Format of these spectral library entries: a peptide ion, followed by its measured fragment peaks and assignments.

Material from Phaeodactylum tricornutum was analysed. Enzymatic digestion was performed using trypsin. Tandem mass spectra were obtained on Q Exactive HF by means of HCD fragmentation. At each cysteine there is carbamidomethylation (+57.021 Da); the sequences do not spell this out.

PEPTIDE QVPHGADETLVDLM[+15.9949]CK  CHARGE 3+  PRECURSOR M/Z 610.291
102.056: 151 "immonium E"
110.071: 179 "immonium H"
120.081: 381
129.103: 265 "y1-H2O+"
132.081: 320
136.076: 263
138.055: 142
147.113: 222 "y1+"
159.092: 160
175.119: 244
182.129: 226
183.113: 401
185.165: 184
186.124: 87
187.144: 133
200.139: 527 "a2+"
207.124: 152
210.123: 157 "b2-H2O+"
216.113: 212
219.080: 86 "y3-NH3++"
221.129: 195
228.134: 151 "b2+"
229.119: 141
235.119: 474
244.107: 207
246.156: 128
272.173: 322
289.134: 149 "y2-H2O+"
302.202: 96
307.143: 845 "y2+"
328.187: 166 "LVD internal"
343.169: 156
344.166: 321 "b7-H2O++"
355.070: 150
390.181: 344 "y3-CH4SO+"
445.222: 86 "b4-NH3+"
450.200: 131
454.177: 370 "y3+"
459.213: 141 "b9-H2O++"
478.203: 353 "PHGAD internal"
503.265: 410 "y4-CH4SO+"
506.283: 999
567.261: 485 "y4+"
573.277: 168 "b6-NH3+"
578.765: 175
587.773: 221
607.253: 254
618.292: 568 "y5-CH4SO+"
642.303: 215
682.289: 749 "y5+"
688.305: 386 "b7-NH3+"
690.279: 350
708.292: 206
717.360: 555 "y6-CH4SO+"
781.361: 612 "y6+"
817.350: 334 "b8-NH3+"
830.442: 145 "y7-CH4SO+"
837.381: 142
899.399: 164
900.389: 439
917.409: 235 "b9-H2O+"
918.400: 216 "b9-NH3+"
935.431: 143
1180.617: 168
ID confidence: 0.99

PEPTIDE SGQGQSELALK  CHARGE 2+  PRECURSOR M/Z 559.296
101.071: 843 "immonium Q"
102.056: 254 "immonium E"
110.071: 230
117.066: 208 "a2+"
120.081: 205
127.087: 274
129.066: 236
129.103: 999 "y1-H2O+"
130.086: 589 "y1-NH3+"
136.076: 341
145.061: 453 "b2+"
147.113: 883 "y1+"
155.082: 226
158.092: 234
159.092: 189
162.088: 310
167.081: 155
169.061: 151
169.133: 394
171.113: 448
175.119: 689
183.112: 216
185.092: 140
186.087: 376
195.076: 157
197.129: 256
199.108: 288
201.123: 166
209.104: 230
211.144: 154
217.082: 177
218.149: 139
229.119: 172
244.165: 180
258.145: 139
259.143: 150
260.197: 335 "y2+"
272.171: 205
273.120: 368 "b3+"
276.162: 168
289.161: 187
322.187: 202 "y6-NH3++"
326.172: 156
331.234: 348 "y3+"
401.203: 183 "SELA internal"
444.317: 198 "y4+"
478.263: 146 "y9-H2O++"
490.229: 145
491.258: 199
505.270: 154
533.264: 191
590.326: 241
598.263: 194
603.306: 145
634.310: 153
660.394: 300 "y6+"
661.387: 146
689.394: 332
747.404: 315
818.435: 600
819.448: 232
845.473: 379 "y8+"
847.458: 138
917.510: 356
ID confidence: 0.99